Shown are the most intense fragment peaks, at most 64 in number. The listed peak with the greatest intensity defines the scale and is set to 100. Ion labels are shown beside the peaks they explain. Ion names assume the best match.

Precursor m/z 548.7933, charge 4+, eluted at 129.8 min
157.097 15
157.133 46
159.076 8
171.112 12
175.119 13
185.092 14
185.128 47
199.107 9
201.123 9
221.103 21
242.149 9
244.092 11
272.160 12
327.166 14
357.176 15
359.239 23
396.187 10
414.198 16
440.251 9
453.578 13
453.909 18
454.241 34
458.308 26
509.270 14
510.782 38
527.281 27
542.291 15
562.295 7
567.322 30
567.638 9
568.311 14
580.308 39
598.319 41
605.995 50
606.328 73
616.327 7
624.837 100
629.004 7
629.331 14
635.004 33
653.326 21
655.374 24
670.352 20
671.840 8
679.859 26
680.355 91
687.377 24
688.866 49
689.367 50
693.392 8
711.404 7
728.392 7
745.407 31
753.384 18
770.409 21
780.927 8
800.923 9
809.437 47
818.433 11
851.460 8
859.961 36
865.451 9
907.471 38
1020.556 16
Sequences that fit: unassigned

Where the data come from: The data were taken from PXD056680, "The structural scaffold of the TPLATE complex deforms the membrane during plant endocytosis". In terms of species, the sample is from Arabidopsis thaliana. Proteolytic enzyme: trypsin.